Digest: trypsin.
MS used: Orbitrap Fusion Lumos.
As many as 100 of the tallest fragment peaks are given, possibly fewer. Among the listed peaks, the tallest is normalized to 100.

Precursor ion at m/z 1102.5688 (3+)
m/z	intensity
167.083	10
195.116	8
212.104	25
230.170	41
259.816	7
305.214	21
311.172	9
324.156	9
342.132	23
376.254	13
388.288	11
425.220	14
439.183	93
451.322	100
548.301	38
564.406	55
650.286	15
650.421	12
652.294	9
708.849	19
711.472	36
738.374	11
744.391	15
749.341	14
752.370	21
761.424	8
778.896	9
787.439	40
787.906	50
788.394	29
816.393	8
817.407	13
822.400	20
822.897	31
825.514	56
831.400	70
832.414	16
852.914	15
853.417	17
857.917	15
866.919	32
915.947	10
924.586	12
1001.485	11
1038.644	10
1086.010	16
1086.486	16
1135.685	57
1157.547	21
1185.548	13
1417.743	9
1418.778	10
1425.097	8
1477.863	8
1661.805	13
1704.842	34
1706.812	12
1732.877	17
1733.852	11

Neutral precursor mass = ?
3304.685 Da = 3 × (m/z − 1.00728).

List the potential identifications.
(+304.21)-AGDGRPC(+57.02)PTAESASAPPEDPNVNFLK(+304.21)
Confidence: secure, 99%

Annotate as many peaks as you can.
- int. PN, 212.104
- intact tag, 305.214
- int. PNV, 311.172
- int. PPE, 324.156
- int. PED, 342.132
- b1, 376.254
- int. PNVN, 425.220
- int. PPED, 439.183
- y1, 451.322
- b3, 548.301
- y2, 564.406
- int. PEDPNV, 652.294
- b11²⁺, 708.849
- y3, 711.472
- b5-NH3, 744.391
- b12²⁺, 752.370
- b5, 761.424
- y11²⁺, 787.439
- b14-H2O²⁺, 822.400
- b14-NH3²⁺, 822.897
- y4, 825.514
- b14²⁺, 831.400
- b15-H2O²⁺, 857.917
- b15²⁺, 866.919
- y5, 924.586
- b7-NH3, 1001.485
- y6, 1038.644
- b19²⁺, 1086.010
- y7, 1135.685
- b14, 1661.805